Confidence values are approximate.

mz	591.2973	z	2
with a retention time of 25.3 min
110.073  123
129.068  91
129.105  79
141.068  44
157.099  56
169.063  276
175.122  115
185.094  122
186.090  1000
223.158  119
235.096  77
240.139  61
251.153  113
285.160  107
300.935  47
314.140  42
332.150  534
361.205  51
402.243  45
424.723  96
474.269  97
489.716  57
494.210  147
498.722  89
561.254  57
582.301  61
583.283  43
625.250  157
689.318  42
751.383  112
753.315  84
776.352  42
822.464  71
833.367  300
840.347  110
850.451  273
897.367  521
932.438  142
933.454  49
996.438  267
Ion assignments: y2 235.096, y3 332.150, b2 251.153, b6 751.383, b7 850.451, y3-H2O 314.140, b3-H2O 361.205, a2 223.158, parent-H2O^2 582.301, Imm-H 110.073
Suggested sequence: HIQKEDVPSE [uncertain, 55%]
Measured neutral mass: 1180.580 Da

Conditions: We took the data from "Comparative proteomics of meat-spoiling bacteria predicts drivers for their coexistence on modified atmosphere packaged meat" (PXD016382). Sample conditions: material: bacterial cells; medium: meat simulation medium; time: exponential growth phase. The protease used was trypsin. Acquisition: HCD on Q Exactive HF-X.